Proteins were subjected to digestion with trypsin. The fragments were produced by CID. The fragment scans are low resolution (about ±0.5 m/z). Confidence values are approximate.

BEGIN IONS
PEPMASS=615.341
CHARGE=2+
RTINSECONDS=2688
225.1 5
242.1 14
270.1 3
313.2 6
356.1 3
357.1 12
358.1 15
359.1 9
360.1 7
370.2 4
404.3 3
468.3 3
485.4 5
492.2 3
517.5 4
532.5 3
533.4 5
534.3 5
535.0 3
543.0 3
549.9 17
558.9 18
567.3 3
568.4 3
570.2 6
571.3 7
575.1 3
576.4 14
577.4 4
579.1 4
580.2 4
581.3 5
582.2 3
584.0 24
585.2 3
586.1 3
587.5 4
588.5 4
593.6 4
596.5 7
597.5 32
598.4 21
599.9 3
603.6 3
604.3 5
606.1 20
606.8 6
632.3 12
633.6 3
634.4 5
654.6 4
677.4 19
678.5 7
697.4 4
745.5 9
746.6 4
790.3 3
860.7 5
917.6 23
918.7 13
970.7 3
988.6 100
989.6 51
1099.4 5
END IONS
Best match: IQAGDIVEGTVK
P(correct): 99%
Other candidates: none
Modifications: none
Molecular formula: C53H92N14O19
Monoisotopic mass: 1228.6663 Da
Backbone bonds with an ion: 8 of 11
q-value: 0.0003
Source protein: Small subunit ribosomal protein S1 (SAMN02745229_03722, A0A1M6EGE7)
Residues: 193-204
Stretches of unproven order: G9-K12
Interpreted peaks: 404.3 (y4), 533.4 (y5), 632.3 (y6), 745.5 (y7), 917.6 (y9), 988.6 (y10), 558.9 (y11++), 242.1 (b2), 313.2 (b3), 370.2 (b4), 485.4 (b5), 697.4 (b7), 970.7 (y10-H2O), 549.9 (y11-H2O++), 225.1 (b2-NH3), 468.3 (b5-NH3), 581.3 (b6-NH3), 746.6 (y7 isotope), 918.7 (y9 isotope), 989.6 (y10 isotope)